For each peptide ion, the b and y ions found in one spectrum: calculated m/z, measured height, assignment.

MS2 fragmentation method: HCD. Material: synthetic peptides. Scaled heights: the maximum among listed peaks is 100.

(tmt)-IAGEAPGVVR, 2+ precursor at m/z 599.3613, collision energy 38
	(175.119,100) y1
	(274.187,8) y2
	(343.254,69) b1
	(373.256,2) y3
	(414.291,29) b2
	(430.277,3) y4
	(471.313,11) b3
	(527.330,26) y5
	(598.367,68) y6
	(600.355,70) b4
	(671.393,68) b5
	(727.410,4) y7
	(768.445,3) b6
	(784.431,28) y8
	(825.467,45) b7
	(855.468,76) y9
	(924.535,27) b8
	(1023.604,13) b9

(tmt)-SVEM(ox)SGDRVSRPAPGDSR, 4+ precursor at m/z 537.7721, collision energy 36
	(175.119,5) y1
	(262.151,100) y2
	(266.130,5) y5²⁺
	(317.202,2) b1
	(350.175,1) y7²⁺
	(399.886,9) y11³⁺
	(416.271,8) b2
	(434.199,2) y4
	(457.236,5) y13³⁺
	(471.741,2) y9²⁺
	(483.915,6) b11³⁺
	(486.247,2) y14³⁺
	(516.266,2) b12³⁺
	(521.275,5) y10²⁺
	(531.252,18) y5
	(535.258,2) y15³⁺
	(545.313,15) b3
	(599.326,1) y11²⁺
	(602.289,5) y6
	(629.646,45) b16³⁺
	(647.319,1) b10²⁺
	(658.656,2) b17³⁺
	(685.350,6) y13²⁺
	(692.349,2) b4
	(699.342,14) y7
	(866.905,1) y16²⁺
	(951.429,2) b7

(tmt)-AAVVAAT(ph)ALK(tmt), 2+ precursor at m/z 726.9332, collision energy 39
	(301.207,50) b1
	(372.244,91) b2
	(376.276,77) y1
	(471.313,100) b3
	(489.360,23) y2
	(560.397,34) y3
	(570.381,65) b4
	(641.418,46) b5
	(712.456,20) b6

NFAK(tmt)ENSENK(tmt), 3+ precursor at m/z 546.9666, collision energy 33
	(262.119,41) b2
	(333.156,13) b3
	(345.710,10) b4²⁺
	(376.276,37) y1
	(410.232,7) b5²⁺
	(467.253,4) b6²⁺
	(490.319,90) y2
	(510.769,4) b7²⁺
	(619.361,50) y3
	(653.872,57) y7²⁺
	(689.391,100) y8²⁺
	(690.414,26) b4
	(706.393,60) y4
	(762.925,5) y9²⁺
	(819.456,9) b5
	(820.436,25) y5
	(949.479,12) y6

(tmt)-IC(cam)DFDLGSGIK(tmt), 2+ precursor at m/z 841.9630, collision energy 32
	(343.254,61) b1
	(376.276,82) y1
	(489.360,13) y2
	(503.285,19) b2
	(533.311,1) y8²⁺
	(546.381,25) y3
	(618.312,96) b3
	(633.413,21) y4
	(690.435,48) y5
	(765.380,14) b4
	(803.519,84) y6
	(880.407,100) b5
	(918.546,17) y7
	(993.491,20) b6
	(1050.513,12) b7
	(1065.614,39) y8
	(1137.545,9) b8
	(1180.641,10) y9
	(1194.566,16) b9
	(1307.650,14) b10
	(1340.672,29) y10

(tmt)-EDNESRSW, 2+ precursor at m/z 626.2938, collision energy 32
	(205.097,19) y1
	(292.129,27) y2
	(359.213,15) b1
	(474.240,59) b2
	(480.733,61) b6²⁺
	(524.249,40) b7²⁺
	(535.262,76) y4
	(588.283,17) b3
	(717.325,100) b4
	(778.348,75) y6
	(804.357,23) b5
	(893.375,27) y7

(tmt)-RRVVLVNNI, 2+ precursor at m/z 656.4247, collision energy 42
	(132.102,8) y1
	(246.145,20) y2
	(360.188,7) y3
	(370.758,33) b4²⁺
	(386.271,14) b1
	(427.300,47) b5²⁺
	(476.835,42) b6²⁺
	(533.856,100) b7²⁺
	(542.372,34) b2
	(590.877,52) b8²⁺
	(641.441,4) b3
	(740.509,7) b4
	(853.593,8) b5
	(926.578,12) y8
	(952.662,8) b6
	(1066.705,8) b7
	(1180.748,5) b8

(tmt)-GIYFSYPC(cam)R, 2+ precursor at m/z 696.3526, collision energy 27
	(175.119,91) y1
	(287.192,42) b1
	(400.276,83) b2
	(432.202,47) y3
	(563.339,40) b3
	(595.266,17) y4
	(682.298,28) y5
	(710.407,38) b4
	(797.440,58) b5
	(829.366,26) y6
	(960.503,100) b6
	(992.429,42) y7
	(1105.514,11) y8